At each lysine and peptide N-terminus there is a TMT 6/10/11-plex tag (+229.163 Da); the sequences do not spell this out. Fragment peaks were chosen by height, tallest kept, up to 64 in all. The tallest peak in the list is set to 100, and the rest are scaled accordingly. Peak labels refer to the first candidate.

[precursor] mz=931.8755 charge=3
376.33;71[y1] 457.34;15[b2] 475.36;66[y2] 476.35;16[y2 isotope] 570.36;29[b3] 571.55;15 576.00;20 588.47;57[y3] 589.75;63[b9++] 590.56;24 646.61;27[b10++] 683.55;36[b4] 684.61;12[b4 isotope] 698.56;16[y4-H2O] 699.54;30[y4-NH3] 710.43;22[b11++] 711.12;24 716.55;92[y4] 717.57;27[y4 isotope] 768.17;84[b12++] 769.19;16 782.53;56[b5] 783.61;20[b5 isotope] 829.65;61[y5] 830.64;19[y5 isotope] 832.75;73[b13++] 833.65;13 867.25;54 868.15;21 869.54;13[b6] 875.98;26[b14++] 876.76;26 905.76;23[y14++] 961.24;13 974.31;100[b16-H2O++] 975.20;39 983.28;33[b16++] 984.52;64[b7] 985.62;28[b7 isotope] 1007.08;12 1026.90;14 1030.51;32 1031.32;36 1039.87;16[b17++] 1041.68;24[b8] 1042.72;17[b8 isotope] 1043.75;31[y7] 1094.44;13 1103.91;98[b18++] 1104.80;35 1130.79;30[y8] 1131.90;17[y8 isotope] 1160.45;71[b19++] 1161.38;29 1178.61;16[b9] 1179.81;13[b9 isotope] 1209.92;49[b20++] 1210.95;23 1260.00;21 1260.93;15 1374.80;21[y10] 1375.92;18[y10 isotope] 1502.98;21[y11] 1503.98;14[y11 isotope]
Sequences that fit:
#1 NILLVSDGHLQDESLTLQLVK [very high, 99%]
Modified residues: only the fixed ones
Molecular formula: C119[13C]8H215N29[15N]2O38
Mass error: -0.2 ppm
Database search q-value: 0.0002
Protein match: Protein mono-ADP-ribosyltransferase PARP4 (PARP4, Q9UKK3)
Organism: Homo sapiens
Neutral mass: 2792.605 Da
Residues whose order the peaks leave open: N1-I2, L15-T16

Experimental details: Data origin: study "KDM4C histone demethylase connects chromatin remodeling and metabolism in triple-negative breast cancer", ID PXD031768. Sampled organism(s): Homo sapiens. Recorded for this sample: extract: KDM4C chromatin immunoprecipitation (RIME). Enzymatic digestion was performed using trypsin. MS/MS on LTQ Orbitrap Velos, fragmentation by CID. Low-resolution MS/MS; allow 0.5 m/z on fragment masses.